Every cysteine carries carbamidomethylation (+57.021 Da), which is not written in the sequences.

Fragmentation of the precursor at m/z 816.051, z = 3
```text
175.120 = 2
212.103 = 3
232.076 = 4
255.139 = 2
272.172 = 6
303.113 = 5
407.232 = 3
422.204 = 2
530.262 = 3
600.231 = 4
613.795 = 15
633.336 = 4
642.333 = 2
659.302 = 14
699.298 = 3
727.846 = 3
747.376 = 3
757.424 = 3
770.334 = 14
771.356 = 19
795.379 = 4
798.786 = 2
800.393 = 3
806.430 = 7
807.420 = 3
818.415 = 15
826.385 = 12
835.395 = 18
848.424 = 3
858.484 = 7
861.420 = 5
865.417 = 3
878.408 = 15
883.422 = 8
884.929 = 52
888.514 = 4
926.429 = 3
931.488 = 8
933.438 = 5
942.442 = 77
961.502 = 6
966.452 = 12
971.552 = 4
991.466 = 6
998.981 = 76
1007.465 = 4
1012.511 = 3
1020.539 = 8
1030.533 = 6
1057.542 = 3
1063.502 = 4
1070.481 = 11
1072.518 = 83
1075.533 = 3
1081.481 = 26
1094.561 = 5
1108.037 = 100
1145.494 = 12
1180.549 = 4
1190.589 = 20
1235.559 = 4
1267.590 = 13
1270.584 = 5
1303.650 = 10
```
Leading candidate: ACAFLDVQSIDRAPQDEEEPR, probability 99%
Theoretical neutral mass: 2445.1231 Da; Bond coverage: 13 of 20; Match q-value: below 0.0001; From protein: Rhoptry neck protein RON1 (BN1205_076110, B6KB66); Taxon: Toxoplasma gondii; Precursor neutral mass: 2445.131 Da
Fragment ions: y1 175.12 | b2 232.08 | y2 272.17 | b3 303.11 | y4 530.26 | y10(2+) 613.80 | y5 659.30 | y12(2+) 727.85 | y14-H2O(2+) 826.39 | y14(2+) 835.40 | y15(2+) 884.93 | y16-H2O(2+) 933.44 | y16(2+) 942.44 | y17(2+) 998.98 | y9 1070.48 | y18(2+) 1072.52 | y19(2+) 1108.04

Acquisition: Organisms in this study: Homo sapiens and Toxoplasma gondii RH. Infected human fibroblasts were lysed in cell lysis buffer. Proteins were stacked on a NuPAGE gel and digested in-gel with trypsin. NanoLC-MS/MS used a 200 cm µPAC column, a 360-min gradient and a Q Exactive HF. Experimental condition: strain: RH AP2XII-1 mAID / AP2XI-2 mAID; material: infected human foreskin fibroblast cells; genotype: AP2XII-1 and AP2XI-2 conditional double knockdown (auxin-inducible degron); treatment: indole-3-acetic acid (AP2 depletion); time: 48 h; medium: DMEM with 10% fetal bovine serum. Digestion enzyme: trypsin. Instrument of acquisition: Q Exactive HF.